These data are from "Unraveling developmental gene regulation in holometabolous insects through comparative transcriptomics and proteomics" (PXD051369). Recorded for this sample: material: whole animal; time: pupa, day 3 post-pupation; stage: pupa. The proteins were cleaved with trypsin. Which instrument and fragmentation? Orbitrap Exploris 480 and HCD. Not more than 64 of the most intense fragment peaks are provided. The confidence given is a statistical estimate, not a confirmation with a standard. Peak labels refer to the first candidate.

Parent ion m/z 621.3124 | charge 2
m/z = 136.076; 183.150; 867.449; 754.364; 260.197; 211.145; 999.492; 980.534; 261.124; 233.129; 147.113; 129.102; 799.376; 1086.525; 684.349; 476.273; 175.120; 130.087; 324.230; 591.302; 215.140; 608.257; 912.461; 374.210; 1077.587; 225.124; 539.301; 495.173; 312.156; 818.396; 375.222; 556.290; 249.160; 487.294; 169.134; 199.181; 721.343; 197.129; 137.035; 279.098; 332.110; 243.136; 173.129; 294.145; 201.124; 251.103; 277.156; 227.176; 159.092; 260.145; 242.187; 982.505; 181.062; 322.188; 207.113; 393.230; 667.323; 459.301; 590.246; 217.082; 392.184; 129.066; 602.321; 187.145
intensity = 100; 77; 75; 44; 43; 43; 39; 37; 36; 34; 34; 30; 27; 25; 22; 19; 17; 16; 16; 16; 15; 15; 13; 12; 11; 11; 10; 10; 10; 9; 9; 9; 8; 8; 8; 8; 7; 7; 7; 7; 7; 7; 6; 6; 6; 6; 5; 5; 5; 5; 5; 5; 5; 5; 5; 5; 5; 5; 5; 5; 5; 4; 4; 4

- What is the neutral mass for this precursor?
  1240.610 Da [(m/z − 1.00728) × 2].

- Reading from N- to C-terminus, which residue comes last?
  Arginine [R].

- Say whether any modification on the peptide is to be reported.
  Yes. Mods: acetylation on the N-terminus.

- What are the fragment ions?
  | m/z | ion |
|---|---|
| 136.076 | imm. Y |
| 175.120 | y1 |
| 215.140 | a2 |
| 225.124 | b2-H2O |
| 243.136 | b2 |
| 312.156 | b3-H2O |
| 322.188 | y2 |
| 393.230 | y3 |
| 556.290 | y4 |
| 667.323 | y5-NH3 |
| 684.349 | y5 |
| 799.376 | y6 |
| 912.461 | y7 |
| 999.492 | y8 |
| 1086.525 | y9 |

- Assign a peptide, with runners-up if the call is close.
  (ac)-LSSLDQYAFR - 0.85; alternatively anything else - 0.15

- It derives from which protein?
  T-complex protein 1 subunit epsilon (101743807, A0A8R1WPM8), residues 441 to 450.

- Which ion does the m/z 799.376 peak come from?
  That's y6 at m/z 799.376, in other words the last 6 residues (DQYAFR), charge 1+.